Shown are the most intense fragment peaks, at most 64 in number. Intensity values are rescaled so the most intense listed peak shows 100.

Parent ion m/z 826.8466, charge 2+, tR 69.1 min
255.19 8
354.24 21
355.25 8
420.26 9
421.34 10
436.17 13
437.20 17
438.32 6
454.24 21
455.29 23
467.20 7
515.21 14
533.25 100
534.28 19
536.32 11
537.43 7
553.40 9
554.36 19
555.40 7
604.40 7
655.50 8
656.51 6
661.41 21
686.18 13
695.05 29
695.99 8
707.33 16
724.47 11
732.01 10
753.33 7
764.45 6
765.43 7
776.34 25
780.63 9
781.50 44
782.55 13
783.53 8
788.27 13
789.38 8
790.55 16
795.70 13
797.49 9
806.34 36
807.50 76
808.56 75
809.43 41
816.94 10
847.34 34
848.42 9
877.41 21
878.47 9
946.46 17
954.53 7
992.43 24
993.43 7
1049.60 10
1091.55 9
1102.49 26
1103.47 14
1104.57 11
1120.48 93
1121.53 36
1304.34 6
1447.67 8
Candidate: YC(cam)PQGTVADGAPSGTGD
Probability correct: 99%
PTMs: carbamidomethylation on C2 | Monoisotopic mass: 1651.6784 Da | Bond coverage: 7 of 16 | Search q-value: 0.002 | Protein: Calponin-2 (CNN2, Q99439) | Location: 273-289 | Specificity: one end was not made by the enzyme
Fragment annotation: {"436.17": "y5", "533.25": "y6 +P", "604.40": "y7 +A", "661.41": "y8 +G", "776.34": "y9 +D", "847.34": "y10 +A", "946.46": "y11 +V", "707.33": "b6", "806.34": "b7 +V", "877.41": "b8 +A", "992.43": "b9 +D", "1049.60": "b10 +G", "1120.48": "b11 +A", "515.21": "y6-H2O", "788.27": "b7-H2O", "1102.49": "b11-H2O", "534.28": "y6 13C", "848.42": "y10 13C", "878.47": "b8 13C", "993.43": "b9 13C", "1121.53": "b11 13C"}

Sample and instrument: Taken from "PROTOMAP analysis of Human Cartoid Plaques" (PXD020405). Sample organism: Homo sapiens. Proteolysis was carried out with trypsin. Fragmentation type: CID. Expect fragment mass errors of up to 0.5 m/z.